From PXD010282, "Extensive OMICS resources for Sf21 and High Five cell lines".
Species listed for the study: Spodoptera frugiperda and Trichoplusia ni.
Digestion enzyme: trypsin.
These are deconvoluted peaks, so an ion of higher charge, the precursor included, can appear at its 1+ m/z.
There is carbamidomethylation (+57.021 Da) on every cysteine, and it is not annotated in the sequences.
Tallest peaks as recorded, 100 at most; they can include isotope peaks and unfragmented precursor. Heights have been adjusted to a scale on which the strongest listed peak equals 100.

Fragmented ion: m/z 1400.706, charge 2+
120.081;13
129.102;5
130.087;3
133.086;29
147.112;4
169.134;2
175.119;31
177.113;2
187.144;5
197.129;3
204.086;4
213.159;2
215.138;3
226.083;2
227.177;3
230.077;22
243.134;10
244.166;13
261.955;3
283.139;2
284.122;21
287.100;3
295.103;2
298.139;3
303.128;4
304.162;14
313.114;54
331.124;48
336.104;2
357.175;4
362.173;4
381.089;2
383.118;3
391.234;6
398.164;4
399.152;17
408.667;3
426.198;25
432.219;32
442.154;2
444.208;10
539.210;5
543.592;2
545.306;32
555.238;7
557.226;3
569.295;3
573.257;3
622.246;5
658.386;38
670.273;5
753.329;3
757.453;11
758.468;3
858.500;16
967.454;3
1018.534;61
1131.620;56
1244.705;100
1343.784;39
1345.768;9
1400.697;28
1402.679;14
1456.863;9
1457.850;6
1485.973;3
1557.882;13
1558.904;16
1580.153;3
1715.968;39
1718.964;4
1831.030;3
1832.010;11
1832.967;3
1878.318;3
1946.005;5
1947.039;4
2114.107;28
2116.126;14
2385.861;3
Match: DNTIENPADDGTTLVLLCTVLLQER (99%)
Modifications: only the fixed ones
Molecular formula: C118H198N32O44S
Theoretical neutral mass: 2799.3960 Da
Intensity explained: 78%
Bond coverage: 20 of 24
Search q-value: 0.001
Source protein: Integrator complex subunit 7 (LOC118276279, A0A9R0EC36)
Residues: 480-504
Protein's organism: Spodoptera frugiperda
Observed mass: 2799.397 Da
Residues whose order the peaks leave open: D1-N2, P7-A8, G11-T12
What each peak is: y1 (175.119) | internal-TI-CO (187.144) | internal-TI-H2O (197.129) | internal-LV (213.159) | internal-TI (215.138) | internal-LL (227.177) | b2 (230.077) | internal-IE (243.134) | internal-NPA (283.139) | internal-PAD (284.122) | a3 (303.128) | y2 (304.162) | b3-H2O (313.114) | b3 (331.124) | internal-IEN (357.175) | internal-NPAD (398.164) | internal-PADD (399.152) | b4-H2O (426.198) | y3 (432.219) | b4 (444.208) | y4 (545.306) | b5-H2O (555.238) | b5 (573.257) | y5 (658.386) | b6-NH3 (670.273) | y6 (757.453) | y7 (858.500) | y8 (1018.534) | y9 (1131.620) | y10 (1244.705) | y11 (1343.784) | parent^2 (1400.697) | y12 (1456.863) | y13 (1557.882) | y15 (1715.968) | y17 (1946.005) | y19 (2114.107)